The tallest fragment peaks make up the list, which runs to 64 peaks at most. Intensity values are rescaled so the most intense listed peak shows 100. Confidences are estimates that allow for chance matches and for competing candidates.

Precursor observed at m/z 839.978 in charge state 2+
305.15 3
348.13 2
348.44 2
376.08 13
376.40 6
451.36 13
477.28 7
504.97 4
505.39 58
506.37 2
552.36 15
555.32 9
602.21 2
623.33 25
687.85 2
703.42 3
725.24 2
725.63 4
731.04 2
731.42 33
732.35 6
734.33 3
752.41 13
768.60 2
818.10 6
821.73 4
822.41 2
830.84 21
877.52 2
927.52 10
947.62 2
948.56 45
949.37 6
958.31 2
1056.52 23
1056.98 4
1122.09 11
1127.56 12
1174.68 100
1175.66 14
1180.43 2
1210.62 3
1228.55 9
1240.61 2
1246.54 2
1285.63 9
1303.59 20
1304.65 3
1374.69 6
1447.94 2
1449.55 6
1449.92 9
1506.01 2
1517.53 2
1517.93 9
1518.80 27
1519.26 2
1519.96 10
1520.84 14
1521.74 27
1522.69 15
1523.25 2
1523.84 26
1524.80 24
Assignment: (tmtpro)-AEPEPVEATK(tmtpro), very strong
Mods: a TMTpro tag on the N-terminus and a TMTpro tag on K10
Chemical formula: C62[13C]14H125N13[15N]4O24
Calculated monoisotopic mass: 1677.9434 Da
Intensity explained: 65%
Bond coverage: 8 of 9
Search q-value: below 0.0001
Species: Streptomyces formicae
Observed mass: 1677.941 Da
Order not shown by the fragments: P5-V6
Fragment annotation: 348.13 a1+, 376.08 b1+, 451.36 y1+, 477.28 a2+, 505.39 b2+, 506.37 b2+ isotope, 552.36 y2+, 602.21 b3+, 623.33 y3+, 703.42 a4+, 731.42 b4+, 732.35 b4+ isotope, 734.33 y4-H2O+, 752.41 y4+, 830.84 p-H2O++, 927.52 b6+, 948.56 y6+, 949.37 y6+ isotope, 1056.52 b7+, 1127.56 b8+, 1174.68 y8+, 1175.66 y8+ isotope, 1210.62 b9-H2O+, 1228.55 b9+, 1285.63 y9-H2O+, 1303.59 y9+, 1304.65 y9+ isotope

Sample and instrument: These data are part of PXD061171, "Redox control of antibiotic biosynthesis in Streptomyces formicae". The sample analysed here came from Streptomyces formicae. Experimental condition: material: whole-cell biomass; medium: SFM agar; time: 5 days growth. Enzymatic digestion was performed using trypsin. The instrument in this experiment was Orbitrap Eclipse; ions were fragmented by CID. Fragment tolerance: 0.5 m/z.